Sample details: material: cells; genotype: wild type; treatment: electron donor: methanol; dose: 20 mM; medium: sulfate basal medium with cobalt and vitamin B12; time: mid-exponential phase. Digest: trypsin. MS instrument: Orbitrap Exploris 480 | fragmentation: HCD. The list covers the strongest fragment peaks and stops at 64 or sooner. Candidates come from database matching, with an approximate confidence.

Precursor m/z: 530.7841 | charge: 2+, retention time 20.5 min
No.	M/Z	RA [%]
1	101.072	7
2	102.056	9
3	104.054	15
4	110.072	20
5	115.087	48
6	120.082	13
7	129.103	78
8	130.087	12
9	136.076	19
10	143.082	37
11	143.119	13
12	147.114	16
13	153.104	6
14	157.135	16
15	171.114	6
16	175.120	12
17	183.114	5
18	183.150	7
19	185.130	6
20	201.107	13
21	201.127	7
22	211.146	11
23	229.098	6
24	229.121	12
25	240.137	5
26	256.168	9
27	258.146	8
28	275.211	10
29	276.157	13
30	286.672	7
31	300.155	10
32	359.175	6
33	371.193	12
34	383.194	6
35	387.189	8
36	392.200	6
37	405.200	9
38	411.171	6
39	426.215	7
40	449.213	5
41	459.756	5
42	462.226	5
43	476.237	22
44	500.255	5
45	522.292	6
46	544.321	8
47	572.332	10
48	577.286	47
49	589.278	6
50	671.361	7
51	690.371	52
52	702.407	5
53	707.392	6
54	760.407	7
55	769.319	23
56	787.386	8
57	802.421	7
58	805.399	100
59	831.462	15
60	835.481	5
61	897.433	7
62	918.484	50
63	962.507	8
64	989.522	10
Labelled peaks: y1+ +K (147.114) | y2+ +E (276.157) | y3+ +E (405.200) | y4+ +A (476.237) | y5+ +T (577.286) | y6+ +L (690.371) | y7+ +D (805.399) | y8+ +L (918.484) | y9+ +A (989.522) | b2+ +AA (143.082) | b3+ +L (256.168) | b4+ +D (371.193) | y1-H2O+ (129.103) | y1-NH3+ (130.087) | y2-H2O+ (258.146) | y3-H2O+ (387.189) | y7-H2O+ (787.386) | a2+ (115.087) | internal-AL-CO (157.135) | internal-AL (185.130) | internal-LD (229.121) | internal-ALD (300.155) | imm E (102.056)
Proposed sequence: AALDLTAEEK - 99%
Modified residues: none
Share of listed intensity explained: 62%
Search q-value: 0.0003
Protein: histidine kinase (C3Y92_13130, A0A4P6HLQ6)